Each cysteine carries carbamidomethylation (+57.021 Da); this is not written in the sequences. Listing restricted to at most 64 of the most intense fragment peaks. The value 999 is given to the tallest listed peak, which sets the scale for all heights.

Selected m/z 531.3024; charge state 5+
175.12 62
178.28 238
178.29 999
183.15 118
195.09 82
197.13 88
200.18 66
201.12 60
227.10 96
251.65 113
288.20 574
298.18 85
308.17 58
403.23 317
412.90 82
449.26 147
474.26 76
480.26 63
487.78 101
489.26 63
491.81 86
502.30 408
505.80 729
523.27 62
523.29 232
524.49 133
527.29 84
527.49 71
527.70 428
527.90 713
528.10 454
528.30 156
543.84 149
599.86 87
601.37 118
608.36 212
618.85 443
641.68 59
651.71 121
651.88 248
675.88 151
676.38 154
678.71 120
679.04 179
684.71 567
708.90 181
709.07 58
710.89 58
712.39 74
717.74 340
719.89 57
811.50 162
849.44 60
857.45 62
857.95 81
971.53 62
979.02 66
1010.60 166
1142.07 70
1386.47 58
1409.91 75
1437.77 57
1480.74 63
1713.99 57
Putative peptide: KQGNKVELLPENSEFKPIVVDLR
Confidence: almost certain, 99%
Modifications: none; Monoisotopic mass: 2651.4647 Da; Precursor mass error: +4.1 ppm; Matched intensity: 64%; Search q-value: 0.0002; Species: Escherichia coli; Residues whose order the peaks leave open: K1-L8, P10-E11, P17-I18
Matched peaks: 175.12 is y1; 227.10 is int(PE); 251.65 is y4^2; 288.20 is y2; 403.23 is y3; 412.90 is b11^3; 449.26 is b8^2; 502.30 is y4; 505.80 is b9^2; 527.70 is precursor-H2O^5; 527.90 is precursor-NH3^5; 528.10 is precursor-NH3^5 isotope; 528.30 is precursor-NH3^5 2nd isotope; 543.84 is y9^2; 601.37 is y5; 608.36 is y10^2; 618.85 is b11^2; 651.88 is y11^2; 675.88 is b12^2; 676.38 is b12^2 isotope; 684.71 is b18^3; 708.90 is y12^2; 717.74 is b19^3; 811.50 is y7; 857.45 is b15^2; 857.95 is b15^2 isotope; 1010.60 is b9; 1437.77 is b13

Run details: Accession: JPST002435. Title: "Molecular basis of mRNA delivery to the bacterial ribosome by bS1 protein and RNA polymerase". Sample from Escherichia coli. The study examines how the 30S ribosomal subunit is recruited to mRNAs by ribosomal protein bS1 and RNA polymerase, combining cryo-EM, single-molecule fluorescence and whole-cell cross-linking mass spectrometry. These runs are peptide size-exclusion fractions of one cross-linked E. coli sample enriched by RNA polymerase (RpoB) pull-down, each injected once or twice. Sample details: fraction: peptide SEC fraction 7. The digest was prepared with trypsin. Spectra were acquired by HCD fragmentation; the instrument was Orbitrap Fusion Lumos.